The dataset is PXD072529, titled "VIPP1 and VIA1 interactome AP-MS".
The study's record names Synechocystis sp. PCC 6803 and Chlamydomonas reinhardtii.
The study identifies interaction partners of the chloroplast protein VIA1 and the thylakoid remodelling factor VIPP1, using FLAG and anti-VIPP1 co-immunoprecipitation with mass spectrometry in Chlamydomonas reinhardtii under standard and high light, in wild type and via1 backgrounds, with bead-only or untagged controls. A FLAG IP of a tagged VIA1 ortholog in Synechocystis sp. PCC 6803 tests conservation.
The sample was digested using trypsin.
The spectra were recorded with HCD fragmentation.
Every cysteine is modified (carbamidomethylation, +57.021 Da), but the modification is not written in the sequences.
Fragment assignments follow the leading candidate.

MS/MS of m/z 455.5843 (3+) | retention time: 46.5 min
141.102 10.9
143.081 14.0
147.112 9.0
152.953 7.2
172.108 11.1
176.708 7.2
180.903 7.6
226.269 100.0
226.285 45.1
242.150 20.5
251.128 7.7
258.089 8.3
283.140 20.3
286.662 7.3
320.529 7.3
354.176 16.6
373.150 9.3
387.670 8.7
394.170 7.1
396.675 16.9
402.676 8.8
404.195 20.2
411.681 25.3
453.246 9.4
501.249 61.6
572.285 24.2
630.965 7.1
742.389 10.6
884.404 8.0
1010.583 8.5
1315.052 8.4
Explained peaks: 147.112 is y1, 404.195 is y3, 501.249 is y4, 251.128 is y4^2, 572.285 is y5, 742.389 is y7, 143.081 is b2, 242.150 is b3, 283.140 is PGQ internal, 354.176 is PGQA internal, 453.246 is PGQAV internal
Proposed sequence: AAVVPGQAVAPPCK (secure, 99%)
Mods: only the fixed ones
Elemental formula: C60H101N17O17S
Precursor error: +2.1 ppm
Bond coverage: 7 of 13
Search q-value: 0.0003
Protein: Chlorophyll a-b binding protein, chloroplastic (LhcI-5, Q75VY6)
Residues: 221-234
Residues the ladder does not order: V4-Q7, A8-V9, P12-C13